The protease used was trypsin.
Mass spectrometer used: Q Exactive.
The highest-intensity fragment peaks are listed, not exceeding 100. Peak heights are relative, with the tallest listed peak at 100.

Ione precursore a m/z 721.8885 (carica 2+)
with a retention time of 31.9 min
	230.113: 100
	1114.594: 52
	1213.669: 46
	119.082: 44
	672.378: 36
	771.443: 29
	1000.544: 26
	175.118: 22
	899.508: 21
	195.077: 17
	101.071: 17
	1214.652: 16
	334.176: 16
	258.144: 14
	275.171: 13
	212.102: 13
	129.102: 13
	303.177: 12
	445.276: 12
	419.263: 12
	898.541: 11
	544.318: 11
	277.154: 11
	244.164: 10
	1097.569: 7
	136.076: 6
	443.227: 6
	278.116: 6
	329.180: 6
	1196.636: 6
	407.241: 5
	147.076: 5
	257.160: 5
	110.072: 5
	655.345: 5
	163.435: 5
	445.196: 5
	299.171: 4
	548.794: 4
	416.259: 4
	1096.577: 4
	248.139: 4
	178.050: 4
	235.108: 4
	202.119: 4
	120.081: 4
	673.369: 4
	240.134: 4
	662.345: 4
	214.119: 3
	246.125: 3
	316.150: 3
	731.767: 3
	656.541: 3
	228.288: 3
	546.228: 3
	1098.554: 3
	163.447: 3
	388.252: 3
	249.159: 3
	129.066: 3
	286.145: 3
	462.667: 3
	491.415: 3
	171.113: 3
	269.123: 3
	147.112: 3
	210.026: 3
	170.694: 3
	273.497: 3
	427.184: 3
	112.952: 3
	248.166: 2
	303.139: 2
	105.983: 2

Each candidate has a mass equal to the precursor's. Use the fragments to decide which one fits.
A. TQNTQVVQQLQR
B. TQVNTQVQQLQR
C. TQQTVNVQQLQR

TQVNTQVQQLQR (B). The counts of b and y ions that match are 9 for A, 13 for B and 8 for C.

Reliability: 99%
Labelled peaks: 101.071 -> immonium Q; 175.118 -> y1; 202.119 -> a2; 212.102 -> b2-H2O; 214.119 -> VN internal; 230.113 -> b2; 303.177 -> y2; 329.180 -> b3; 416.259 -> y3; 443.227 -> b4; 544.318 -> y4; 548.794 -> y9-H2O++; 655.345 -> y5-NH3; 672.378 -> y5; 771.443 -> y6; 899.508 -> y7; 1000.544 -> y8; 1096.577 -> y9-H2O; 1097.569 -> y9-NH3; 1114.594 -> y9; 1196.636 -> y10-NH3; 1213.669 -> y10